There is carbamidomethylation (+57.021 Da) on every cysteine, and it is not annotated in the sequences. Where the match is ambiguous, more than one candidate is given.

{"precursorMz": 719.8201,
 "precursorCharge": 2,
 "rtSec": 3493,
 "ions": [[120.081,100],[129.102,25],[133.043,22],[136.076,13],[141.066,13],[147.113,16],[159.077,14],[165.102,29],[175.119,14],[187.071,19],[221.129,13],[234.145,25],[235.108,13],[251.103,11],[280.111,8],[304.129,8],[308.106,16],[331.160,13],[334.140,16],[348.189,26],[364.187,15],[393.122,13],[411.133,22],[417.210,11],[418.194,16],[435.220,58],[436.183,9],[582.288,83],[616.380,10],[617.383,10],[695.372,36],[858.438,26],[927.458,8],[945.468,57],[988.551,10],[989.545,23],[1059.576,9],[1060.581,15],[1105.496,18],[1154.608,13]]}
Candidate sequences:
* ADFCSYIFSNSK (prob. 99%)
PTMs: only the fixed ones
Calculated mass: 1437.6235 Da
Precursor error: +1.5 ppm
Cleavages seen: 10 of 11
Observed mass: 1437.626 Da
Explained peaks: 120.081 = imm F, 129.102 = y1-H2O, 133.043 = imm C(cam), 136.076 = imm Y, 147.113 = y1, 159.077 = a2, 187.071 = b2, 234.145 = y2, 235.108 = int FS, 251.103 = int SY, 280.111 = int FC-CO, 308.106 = int FC, 331.160 = y3-NH3, 334.140 = b3, 348.189 = y3, 364.187 = int SYI, 393.122 = int CSY-H2O, 411.133 = int CSY, 417.210 = y4-H2O, 418.194 = y4-NH3, 435.220 = y4, 436.183 = int FSNS, 582.288 = y5, 695.372 = y6, 858.438 = y7, 927.458 = y8-H2O, 945.468 = y8, 1105.496 = y9

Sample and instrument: The material is from Homo sapiens. Sample details: clinical group: histologically normal; time: adult; material: CD4+ T cells; extract: basic reversed-phase peptide fractionation; method: basic reversed-phase fractionation, LTQ Orbitrap Elite; fraction: 17. The technique used to fragment the peptides was HCD.